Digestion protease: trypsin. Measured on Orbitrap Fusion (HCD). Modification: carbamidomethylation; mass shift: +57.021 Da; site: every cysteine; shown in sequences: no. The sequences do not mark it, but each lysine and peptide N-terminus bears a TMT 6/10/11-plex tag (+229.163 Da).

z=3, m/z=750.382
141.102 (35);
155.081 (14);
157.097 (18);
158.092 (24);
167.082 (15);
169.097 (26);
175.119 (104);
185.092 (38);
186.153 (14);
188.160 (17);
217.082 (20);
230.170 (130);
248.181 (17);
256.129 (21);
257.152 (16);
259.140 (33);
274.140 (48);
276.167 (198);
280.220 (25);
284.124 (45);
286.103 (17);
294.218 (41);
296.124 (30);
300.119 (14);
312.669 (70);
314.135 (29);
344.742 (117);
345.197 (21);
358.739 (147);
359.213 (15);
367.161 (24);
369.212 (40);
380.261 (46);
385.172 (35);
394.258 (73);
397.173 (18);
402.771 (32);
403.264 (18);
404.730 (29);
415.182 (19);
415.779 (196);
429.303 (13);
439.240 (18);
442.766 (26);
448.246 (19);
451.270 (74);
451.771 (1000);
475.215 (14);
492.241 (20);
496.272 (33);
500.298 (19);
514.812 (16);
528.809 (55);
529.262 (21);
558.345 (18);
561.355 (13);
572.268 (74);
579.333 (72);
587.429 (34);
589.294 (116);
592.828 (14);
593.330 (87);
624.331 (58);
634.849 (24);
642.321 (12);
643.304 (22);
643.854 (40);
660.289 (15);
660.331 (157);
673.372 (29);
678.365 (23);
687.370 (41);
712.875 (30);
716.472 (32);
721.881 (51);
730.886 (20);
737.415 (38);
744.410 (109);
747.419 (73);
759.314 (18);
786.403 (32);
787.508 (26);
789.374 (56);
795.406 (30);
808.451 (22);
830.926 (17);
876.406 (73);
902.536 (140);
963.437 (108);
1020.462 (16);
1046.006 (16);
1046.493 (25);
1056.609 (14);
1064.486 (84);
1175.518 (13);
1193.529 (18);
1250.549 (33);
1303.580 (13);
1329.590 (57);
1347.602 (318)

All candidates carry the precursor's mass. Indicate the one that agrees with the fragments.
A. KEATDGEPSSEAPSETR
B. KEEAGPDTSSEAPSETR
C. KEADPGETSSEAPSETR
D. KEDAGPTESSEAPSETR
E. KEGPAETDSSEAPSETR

KEADPGETSSEAPSETR, labeled C. Matches (b and y ions) = 19 for A, 19 for B, 29 for C, 24 for D and 17 for E.

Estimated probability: 0.99
Identified fragments:
141.102 int AP-28
155.081 int PG
157.097 int PS-28
158.092 y1-17
167.082 int PS-18
169.097 int AP
175.119 y1
185.092 int PS
217.082 int SE
230.170 cleaved tag
256.129 int APS
259.140 y2-17
276.167 y2
284.124 int ADP
294.218 b1^2+
296.124 int PSE-18
314.135 int PSE
358.739 b2^2+
385.172 int PGET
394.258 b3^2+
415.182 int PSET
442.766 b4-18^2+
451.771 b4^2+
475.215 y4-17
492.241 y4
500.298 b5^2+
528.809 b6^2+
572.268 y5-17
587.429 b1
589.294 y5
593.330 b7^2+
634.849 b8-18^2+
642.321 y6-18
643.304 y6-17
643.854 b8^2+
660.331 y6
678.365 b9-18^2+
687.370 b9^2+
716.472 b2
721.881 b10-18^2+
730.886 b10^2+
786.403 b11-18^2+
787.508 b3
789.374 y7
795.406 b11^2+
830.926 b12^2+
876.406 y8
902.536 b4
963.437 y9
1056.609 b6
1064.486 y10
1175.518 y11-18
1193.529 y11
1250.549 y12
1329.590 y13-18
1347.602 y13